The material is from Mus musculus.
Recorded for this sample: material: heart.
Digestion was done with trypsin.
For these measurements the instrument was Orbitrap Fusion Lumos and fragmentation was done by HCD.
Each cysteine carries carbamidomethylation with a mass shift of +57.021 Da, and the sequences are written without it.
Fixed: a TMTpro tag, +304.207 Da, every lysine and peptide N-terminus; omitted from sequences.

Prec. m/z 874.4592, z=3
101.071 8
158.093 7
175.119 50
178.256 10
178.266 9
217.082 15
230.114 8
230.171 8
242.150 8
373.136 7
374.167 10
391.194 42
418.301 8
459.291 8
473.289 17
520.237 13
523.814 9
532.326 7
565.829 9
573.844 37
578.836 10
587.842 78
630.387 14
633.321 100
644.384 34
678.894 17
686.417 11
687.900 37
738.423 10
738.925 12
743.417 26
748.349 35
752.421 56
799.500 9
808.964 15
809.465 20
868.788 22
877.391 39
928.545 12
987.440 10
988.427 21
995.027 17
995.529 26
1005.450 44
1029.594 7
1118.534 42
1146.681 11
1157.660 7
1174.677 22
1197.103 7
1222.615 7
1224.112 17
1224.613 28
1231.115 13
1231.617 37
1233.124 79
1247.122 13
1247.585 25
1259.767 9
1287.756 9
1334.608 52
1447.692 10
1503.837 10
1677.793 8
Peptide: IRELETQISELQEDLESER 99%
Modified residues: only the fixed ones
Chemical formula: C104[13C]7H186N28[15N]2O42
Calculated mass: 2620.3516 Da
Error: +1.6 ppm
Share of listed intensity explained: 76%
Protein match: Myosin-9 (Myh9, Q8VDD5)
Position in protein: 1106-1124
Species: Mus musculus
Measured neutral mass: 2620.356 Da
Residues the ladder does not order: R2-E5, S17-E18
Matched peaks:
ion	m/z
immonium Q	101.07
y1-NH3	158.09
y1	175.12
internal SE	217.08
internal TQ	230.11
internal QI	242.15
internal QED	373.14
y3-NH3	374.17
y3	391.19
b1	418.30
b5^2	473.29
y4	520.24
b6^2	523.81
b7-H2O^2	578.84
b7^2	587.84
y5	633.32
b8^2	644.38
b9-H2O^2	678.89
b3-NH3	686.42
b9^2	687.90
b10-H2O^2	743.42
y6	748.35
b10^2	752.42
b4-NH3	799.50
b11^2	808.96
b11^2 13C	809.47
prec-NH3^3	868.79
y7	877.39
b5-NH3	928.55
y8-H2O	987.44
y8-NH3	988.43
b14^2	995.03
b14^2 13C	995.53
y8	1005.45
b6-NH3	1029.59
y9	1118.53
a7	1146.68
b7-NH3	1157.66
b7	1174.68
y10	1247.59
a8	1259.77
b8	1287.76
y11	1334.61
y12	1447.69
b10	1503.84